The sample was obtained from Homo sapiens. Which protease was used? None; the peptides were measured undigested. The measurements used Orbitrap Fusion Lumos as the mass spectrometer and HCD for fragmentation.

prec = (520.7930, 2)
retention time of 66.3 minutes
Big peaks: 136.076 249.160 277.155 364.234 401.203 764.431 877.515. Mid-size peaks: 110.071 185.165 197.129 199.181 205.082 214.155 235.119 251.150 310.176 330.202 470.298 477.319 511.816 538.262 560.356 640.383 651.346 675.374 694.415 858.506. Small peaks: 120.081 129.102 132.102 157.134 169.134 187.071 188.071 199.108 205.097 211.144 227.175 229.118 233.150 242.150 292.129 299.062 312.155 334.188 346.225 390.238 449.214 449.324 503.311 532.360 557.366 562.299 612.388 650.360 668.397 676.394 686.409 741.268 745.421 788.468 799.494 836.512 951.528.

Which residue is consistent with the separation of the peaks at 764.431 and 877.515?
The interval measures 113.084 and matches leucine or isoleucine (L/I), residue mass 113.084.

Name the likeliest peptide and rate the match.
* YLLLHPVDA (prob. 99%)

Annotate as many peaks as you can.
110.07 Imm-H; 136.08 Imm-Y; 169.13 int PV-CO; 187.07 y2-H2O; 197.13 int PV; 199.18 int LL-CO; 205.08 y2; 227.18 int LL; 235.12 int HP; 249.16 a2; 251.15 int LH; 277.16 b2; 312.16 int PVD; 334.19 int HPV; 364.23 int LLH; 390.24 b3; 401.20 y4; 449.21 int HPVD; 477.32 int LLLH; 538.26 y5; 612.39 a5; 640.38 b5; 651.35 y6; 764.43 y7; 877.52 y8; 951.53 b8